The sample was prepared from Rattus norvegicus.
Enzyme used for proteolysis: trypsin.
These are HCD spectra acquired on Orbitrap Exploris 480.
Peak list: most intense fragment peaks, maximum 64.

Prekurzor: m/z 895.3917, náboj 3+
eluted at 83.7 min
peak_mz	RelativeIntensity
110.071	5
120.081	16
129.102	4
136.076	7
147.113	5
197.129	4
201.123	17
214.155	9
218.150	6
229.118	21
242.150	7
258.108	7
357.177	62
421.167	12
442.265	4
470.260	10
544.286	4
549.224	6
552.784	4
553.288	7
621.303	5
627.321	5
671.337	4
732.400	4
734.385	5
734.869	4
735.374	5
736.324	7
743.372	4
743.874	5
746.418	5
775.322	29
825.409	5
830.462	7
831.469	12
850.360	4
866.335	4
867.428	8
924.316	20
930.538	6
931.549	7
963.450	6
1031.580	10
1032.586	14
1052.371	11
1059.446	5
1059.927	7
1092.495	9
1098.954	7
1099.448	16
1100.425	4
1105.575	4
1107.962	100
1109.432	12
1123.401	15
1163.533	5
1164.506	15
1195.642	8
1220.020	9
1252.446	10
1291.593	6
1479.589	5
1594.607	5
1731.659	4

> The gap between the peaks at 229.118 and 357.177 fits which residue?
The two peaks differ by 128.059; this matches glutamine (Q), residue mass 128.059.

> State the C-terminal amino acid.
It is arginine (R).

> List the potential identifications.
VEQLPSGLEHDNLEAQC[Methylthio]PEQPC[Methylthio]R [99%]

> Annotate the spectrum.
| m/z | ion |
|---|---|
| 110.071 | H immonium |
| 201.123 | a2 |
| 214.155 | int. QL-CO |
| 229.118 | b2 |
| 242.150 | int. QL |
| 258.108 | int. EQ |
| 357.177 | b3 |
| 421.167 | y3 |
| 442.265 | a4 |
| 470.260 | b4 |
| 549.224 | y4 |
| 775.322 | y6 |
| 866.335 | y14(2+) |
| 924.316 | y7 |
| 1052.371 | y8 |
| 1059.446 | y18(2+) |
| 1098.954 | y19-H2O(2+) |
| 1099.448 | y19-NH3(2+) |
| 1107.962 | y19(2+) |
| 1123.401 | y9 |
| 1164.506 | y20(2+) |
| 1220.020 | y21-NH3(2+) |
| 1252.446 | y10 |
| 1479.589 | y12 |
| 1594.607 | y13 |
| 1731.659 | y14 |

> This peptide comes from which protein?
Pyridoxal-dependent decarboxylase domain-containing protein 1 (Pdxdc1, A0A1W2Q6L1), residues 769 to 791.